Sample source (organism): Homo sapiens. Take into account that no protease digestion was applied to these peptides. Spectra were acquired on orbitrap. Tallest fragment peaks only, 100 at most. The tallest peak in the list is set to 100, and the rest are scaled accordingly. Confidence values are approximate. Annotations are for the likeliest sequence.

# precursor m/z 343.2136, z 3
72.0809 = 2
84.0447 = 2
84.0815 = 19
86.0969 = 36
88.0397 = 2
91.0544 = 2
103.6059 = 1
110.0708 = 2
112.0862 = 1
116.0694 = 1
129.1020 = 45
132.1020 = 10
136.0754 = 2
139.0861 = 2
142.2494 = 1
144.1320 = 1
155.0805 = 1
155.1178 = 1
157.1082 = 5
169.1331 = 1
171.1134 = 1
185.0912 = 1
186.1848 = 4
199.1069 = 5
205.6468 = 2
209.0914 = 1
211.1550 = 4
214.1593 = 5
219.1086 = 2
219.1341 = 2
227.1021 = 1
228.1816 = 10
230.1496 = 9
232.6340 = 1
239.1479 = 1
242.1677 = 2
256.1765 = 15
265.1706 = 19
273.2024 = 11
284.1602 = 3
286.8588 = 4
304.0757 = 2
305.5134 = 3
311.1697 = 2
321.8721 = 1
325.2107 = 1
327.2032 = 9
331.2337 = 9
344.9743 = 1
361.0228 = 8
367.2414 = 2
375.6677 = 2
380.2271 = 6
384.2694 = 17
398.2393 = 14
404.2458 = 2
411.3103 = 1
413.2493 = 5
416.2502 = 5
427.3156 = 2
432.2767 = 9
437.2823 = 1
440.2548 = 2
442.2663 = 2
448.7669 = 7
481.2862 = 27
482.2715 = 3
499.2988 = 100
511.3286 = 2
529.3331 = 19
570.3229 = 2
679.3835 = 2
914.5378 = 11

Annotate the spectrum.
mz,ion
72.0809,Imm-V
84.0815,Imm-K-NH3
86.0969,Imm-L/I
88.0397,Imm-D
112.0862,Imm-R-NH3
132.1020,y1
171.1134,internal PT-CO
199.1069,internal PT
228.1816,a2
230.1496,internal TK
239.1479,b2-NH3
256.1765,b2
265.1706,y5(2+)
327.2032,internal PTK
331.2337,y3
367.2414,b3-NH3
384.2694,b3
398.2393,internal PTKA
404.2458,b7-H2O(2+)
413.2493,b7(2+)
432.2767,y4
440.2548,b8-NH3(2+)
448.7669,b8(2+)
481.2862,b4-H2O
482.2715,b4-NH3
499.2988,b4
511.3286,y5-H2O
529.3331,y5
679.3835,b6-H2O

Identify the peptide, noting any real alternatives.
RVKDPTKAL
Estimated probability: 0.99

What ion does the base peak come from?
For m/z 499.2988, the assignment is b4: the first 4 residues (RVKD), charge 1+.

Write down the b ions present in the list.
b2, b3, b4, b7 and b8.